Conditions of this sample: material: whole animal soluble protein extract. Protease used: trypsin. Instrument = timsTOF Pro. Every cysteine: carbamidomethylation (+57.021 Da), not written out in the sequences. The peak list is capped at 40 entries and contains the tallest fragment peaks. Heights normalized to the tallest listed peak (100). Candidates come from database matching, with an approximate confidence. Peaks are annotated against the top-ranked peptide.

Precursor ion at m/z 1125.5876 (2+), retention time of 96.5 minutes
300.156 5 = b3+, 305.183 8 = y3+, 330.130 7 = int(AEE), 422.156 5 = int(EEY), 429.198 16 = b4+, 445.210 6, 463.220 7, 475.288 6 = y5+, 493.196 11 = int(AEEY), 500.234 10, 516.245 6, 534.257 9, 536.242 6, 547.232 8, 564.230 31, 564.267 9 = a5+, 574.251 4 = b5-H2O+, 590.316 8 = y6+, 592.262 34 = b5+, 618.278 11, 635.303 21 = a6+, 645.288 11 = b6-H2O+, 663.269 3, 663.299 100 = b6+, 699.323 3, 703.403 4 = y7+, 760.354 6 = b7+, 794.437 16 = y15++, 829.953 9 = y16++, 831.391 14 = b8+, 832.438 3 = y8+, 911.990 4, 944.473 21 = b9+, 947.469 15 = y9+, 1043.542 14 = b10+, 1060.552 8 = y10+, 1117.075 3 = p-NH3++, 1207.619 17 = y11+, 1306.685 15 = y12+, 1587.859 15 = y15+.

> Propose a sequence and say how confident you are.
VAEEYAPAIVFIDEIDAVGTK (99%)

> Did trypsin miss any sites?
No missed sites.

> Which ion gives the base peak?
The peak at m/z 663.299 is assigned to b6+, which represents the first 6 residues (VAEEYA), charge 1+.

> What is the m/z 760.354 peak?
m/z 760.354 corresponds to b7+, i.e. the first 7 residues (VAEEYAP), charge 1+.